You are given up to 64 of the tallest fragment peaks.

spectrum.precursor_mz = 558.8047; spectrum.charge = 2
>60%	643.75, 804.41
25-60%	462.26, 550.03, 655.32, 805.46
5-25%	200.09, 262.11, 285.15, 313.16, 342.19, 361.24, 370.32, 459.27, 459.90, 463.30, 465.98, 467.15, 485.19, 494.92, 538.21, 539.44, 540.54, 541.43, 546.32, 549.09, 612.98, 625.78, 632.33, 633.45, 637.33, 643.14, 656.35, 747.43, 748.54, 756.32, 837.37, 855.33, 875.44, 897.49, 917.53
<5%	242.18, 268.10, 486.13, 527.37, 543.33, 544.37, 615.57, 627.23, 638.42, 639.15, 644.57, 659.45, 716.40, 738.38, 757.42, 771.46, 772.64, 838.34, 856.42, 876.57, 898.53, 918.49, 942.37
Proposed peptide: AGALGDAVTVSR - 99%
PTMs: none; Formula: C46H81N15O17; Error: +1.2 ppm; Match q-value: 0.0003; From protein: Large ribosomal subunit protein eL22 (KIW84_064087, A0A9D4W9C9); Organism: Pisum sativum; Neutral mass: 1115.595 Da; Order taken from the database: A1-G2, A7-V8, S11-R12
Explained peaks:
- 262.11: y2
- 361.24: y3
- 462.26: y4
- 632.33: y6
- 747.43: y7
- 804.41: y8
- 917.53: y9
- 459.27: y9²⁺
- 494.92: y10²⁺
- 200.09: b3
- 313.16: b4
- 370.32: b5
- 485.19: b6
- 655.32: b8
- 756.32: b9
- 543.33: y5-H2O
- 544.37: y5-NH3
- 467.15: b6-H2O
- 538.21: b7-H2O
- 637.33: b8-H2O
- 738.38: b9-H2O
- 837.37: b10-H2O
- 285.15: a4
- 342.19: a5
- 550.03: prec-H2O²⁺
- 463.30: y4 13C
- 486.13: b6 13C
- 633.45: y6 13C
- 638.42: b8-H2O 13C
- 656.35: b8 13C
- 748.54: y7 13C
- 757.42: b9 13C
- 805.46: y8 13C
- 838.34: b10-H2O 13C
- 918.49: y9 13C

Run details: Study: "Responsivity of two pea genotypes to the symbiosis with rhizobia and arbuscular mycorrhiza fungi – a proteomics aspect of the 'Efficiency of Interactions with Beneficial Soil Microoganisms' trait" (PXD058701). Sample: Lathyrus oleraceus. Experimental condition: strain: k-3358 (low responsive); material: root; treatment: non-inoculated control; time: 4 weeks growth; medium: non-sterile soil. Digestion of the proteins employed trypsin. Instrument = LTQ Orbitrap; fragmentation = CID. Fragment tolerance: 0.5 m/z.